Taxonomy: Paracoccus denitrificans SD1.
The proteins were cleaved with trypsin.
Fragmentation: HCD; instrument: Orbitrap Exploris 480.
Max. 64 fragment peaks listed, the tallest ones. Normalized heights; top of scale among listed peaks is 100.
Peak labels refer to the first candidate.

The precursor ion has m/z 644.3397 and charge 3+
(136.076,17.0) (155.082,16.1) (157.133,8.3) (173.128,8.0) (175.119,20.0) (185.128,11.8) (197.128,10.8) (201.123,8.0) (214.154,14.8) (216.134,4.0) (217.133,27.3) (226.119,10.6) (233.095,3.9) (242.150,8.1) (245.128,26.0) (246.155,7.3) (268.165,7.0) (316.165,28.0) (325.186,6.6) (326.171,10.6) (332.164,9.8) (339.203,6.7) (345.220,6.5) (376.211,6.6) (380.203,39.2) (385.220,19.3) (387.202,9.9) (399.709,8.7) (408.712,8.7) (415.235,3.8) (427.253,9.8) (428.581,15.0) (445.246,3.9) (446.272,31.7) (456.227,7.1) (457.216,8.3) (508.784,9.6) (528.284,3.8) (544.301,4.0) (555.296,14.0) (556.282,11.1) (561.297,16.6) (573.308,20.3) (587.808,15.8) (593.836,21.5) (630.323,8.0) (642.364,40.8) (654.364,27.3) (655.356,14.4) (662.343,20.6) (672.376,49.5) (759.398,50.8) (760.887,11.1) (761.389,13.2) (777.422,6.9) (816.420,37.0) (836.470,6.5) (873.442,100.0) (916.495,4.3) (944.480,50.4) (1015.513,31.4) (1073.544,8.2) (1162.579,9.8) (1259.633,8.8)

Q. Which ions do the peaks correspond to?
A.
175.119 → y(1) +R
246.155 → y(2) +A
345.220 → y(3) +V
446.272 → y(4) +T
561.297 → y(5) +D
662.343 → y(6) +T
759.398 → y(7) +P
380.203 → y(7) 2+
816.420 → y(8) +G
408.712 → y(8) 2+
873.442 → y(9) +G
944.480 → y(10) +A
1015.513 → y(11) +A
1162.579 → y(12) +F
1259.633 → y(13) +P
630.323 → y(13) 2+
242.150 → b(2) +QI
573.308 → b(5) +TMV
672.376 → b(6) +V
916.495 → b(8) +PF
399.709 → y(8)-H2O 2+
325.186 → b(3)-H2O
326.171 → b(3)-NH3
456.227 → b(4)-H2O
457.216 → b(4)-NH3
555.296 → b(5)-H2O
556.282 → b(5)-NH3
654.364 → b(6)-H2O
655.356 → b(6)-NH3
214.154 → a(2)
155.082 → int(GP)
173.128 → int(TV-CO)
197.128 → int(VP)
201.123 → int(TV)
217.133 → int(PF-CO)
233.095 → int(TM)
245.128 → int(PF)
316.165 → int(PFA)
332.164 → int(TMV)
387.202 → int(PFAA)
415.235 → int(VPFA)
445.246 → int(ITMV)

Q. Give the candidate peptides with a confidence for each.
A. QITMVVPFAAGGPTDTVAR [0.99]

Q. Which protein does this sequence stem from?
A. Uncharacterized protein UPF0065 (Pden_4404, A1BAC4), residues 29 to 47.

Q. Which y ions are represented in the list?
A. y1, y2, y3, y4, y5, y6, y7, y8, y9, y10, y11, y12 and y13.

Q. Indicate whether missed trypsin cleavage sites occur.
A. None present.

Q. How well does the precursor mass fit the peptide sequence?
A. Error -0.5 ppm vs. calculated m/z 644.3400.